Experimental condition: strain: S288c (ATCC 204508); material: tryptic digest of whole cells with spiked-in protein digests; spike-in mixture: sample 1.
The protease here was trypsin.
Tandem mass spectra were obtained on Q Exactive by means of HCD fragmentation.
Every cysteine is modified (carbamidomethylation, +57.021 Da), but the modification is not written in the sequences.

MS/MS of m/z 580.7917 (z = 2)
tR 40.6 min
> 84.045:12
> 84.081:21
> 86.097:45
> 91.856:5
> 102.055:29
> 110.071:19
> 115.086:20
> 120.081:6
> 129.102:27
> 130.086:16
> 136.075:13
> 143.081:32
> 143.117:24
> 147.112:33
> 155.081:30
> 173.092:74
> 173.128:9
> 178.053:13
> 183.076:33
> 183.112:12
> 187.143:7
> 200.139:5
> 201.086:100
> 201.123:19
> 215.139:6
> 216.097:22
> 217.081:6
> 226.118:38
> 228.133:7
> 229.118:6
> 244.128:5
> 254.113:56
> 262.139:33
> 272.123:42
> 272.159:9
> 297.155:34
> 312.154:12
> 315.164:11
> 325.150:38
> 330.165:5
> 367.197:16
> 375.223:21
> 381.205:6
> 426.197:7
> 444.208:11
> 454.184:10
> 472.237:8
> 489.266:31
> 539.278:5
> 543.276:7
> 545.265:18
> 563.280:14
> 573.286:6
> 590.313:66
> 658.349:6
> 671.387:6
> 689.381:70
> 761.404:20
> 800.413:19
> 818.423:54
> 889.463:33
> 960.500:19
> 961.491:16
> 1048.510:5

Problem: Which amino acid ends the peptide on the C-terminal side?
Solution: It is lysine (K).

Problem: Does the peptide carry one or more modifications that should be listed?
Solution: None.

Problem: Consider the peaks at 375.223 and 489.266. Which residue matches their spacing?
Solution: A residue mass of 114.043, that of asparagine (N), matches the observed gap of 114.043.

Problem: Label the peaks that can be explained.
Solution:
y1+ +K 147.112
y2+ +D 262.139
y3+ +L 375.223
y4+ +N 489.266
y5+ +T 590.313
y6+ +V 689.381
y7+ +E 818.423
y8+ +A 889.463
y9+ +A 960.500
b2+ +EA 201.086
b3+ +A 272.123
y1-H2O+ 129.102
y1-NH3+ 130.086
y4-NH3+ 472.237
y5-NH3+ 573.286
y7-H2O+ 800.413
b2-H2O+ 183.076
b3-H2O+ 254.113
b4-H2O+ 325.150
a1+ 102.055
a2+ 173.092
a3+ 244.128
internal AA-CO 115.086
internal AA 143.081
internal VT-CO 173.128
internal VT-H2O 183.112
internal NL-CO 200.139
internal VT 201.123
internal TN 216.097
internal NL 228.133
internal EV 229.118
internal VTN-H2O 297.155
internal EVT-H2O 312.154
internal VTN 315.164
internal EVT 330.165
internal EVTN 444.208
imm. E-H2O 84.045
imm. K-NH3 84.081
imm. L/I 86.097

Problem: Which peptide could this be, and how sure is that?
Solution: EAAAEVTNLDK
Confidence: very high

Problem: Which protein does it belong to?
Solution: DNA-directed RNA polymerase I subunit RPA190 (RPA190, P10964), residues 856 to 866.

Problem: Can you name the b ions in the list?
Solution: b2 and b3.